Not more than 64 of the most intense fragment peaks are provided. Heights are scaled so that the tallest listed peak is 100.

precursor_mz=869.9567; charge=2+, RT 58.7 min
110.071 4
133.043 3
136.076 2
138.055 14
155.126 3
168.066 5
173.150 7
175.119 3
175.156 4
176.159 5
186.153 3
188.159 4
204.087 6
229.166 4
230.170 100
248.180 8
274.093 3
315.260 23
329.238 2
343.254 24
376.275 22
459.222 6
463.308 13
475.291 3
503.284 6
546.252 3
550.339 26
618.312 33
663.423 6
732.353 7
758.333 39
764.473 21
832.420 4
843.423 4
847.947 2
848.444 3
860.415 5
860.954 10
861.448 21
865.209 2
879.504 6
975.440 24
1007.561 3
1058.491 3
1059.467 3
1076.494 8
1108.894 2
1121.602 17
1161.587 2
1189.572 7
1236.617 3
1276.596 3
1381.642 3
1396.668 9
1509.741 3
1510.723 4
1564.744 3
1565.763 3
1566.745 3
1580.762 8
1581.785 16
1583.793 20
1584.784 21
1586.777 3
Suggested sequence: [TMT6plex]-IC[Carbamidomethyl]DNQDTISSK[TMT6plex]
How sure: secure, 99%
Also possible: none
Formula: C66[13C]8H125N17[15N]2O26S
Calculated monoisotopic mass: 1737.8973 Da
Mass error: +0.9 ppm
Matched intensity: 64%
Cleavages seen: 10 of 10
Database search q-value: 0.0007
Protein match: Albumin (ALB, P02769)
Protein positions: 287-297
Taxon: Bos taurus
Measured neutral mass: 1737.899 Da
Order taken from the database: none
Annotation: 376.28 -> y1, 463.31 -> y2, 550.34 -> y3, 663.42 -> y4, 764.47 -> y5, 879.50 -> y6, 1007.56 -> y7, 1121.60 -> y8, 1236.62 -> y9, 1396.67 -> y10, 343.25 -> b1, 503.28 -> b2, 618.31 -> b3, 732.35 -> b4, 860.42 -> b5, 975.44 -> b6, 1076.49 -> b7, 1189.57 -> b8, 1276.60 -> b9, 1059.47 -> b7-NH3, 315.26 -> a1, 475.29 -> a2, 832.42 -> a5, 860.95 -> parent-H2O++, 861.45 -> parent-NH3++, 133.04 -> imm C(cam), 230.17 -> tag ion

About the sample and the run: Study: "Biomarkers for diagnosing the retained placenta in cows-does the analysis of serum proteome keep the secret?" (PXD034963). Sample: Bos taurus. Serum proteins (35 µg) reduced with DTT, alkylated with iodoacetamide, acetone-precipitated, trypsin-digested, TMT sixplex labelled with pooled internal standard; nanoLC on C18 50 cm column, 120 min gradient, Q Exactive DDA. The sample: material: serum; time: 12-24 h after calving; mixed groups: retained placenta and physiologic puerperium samples plus pooled internal standard. Digestion: trypsin. MS instrument: Q Exactive.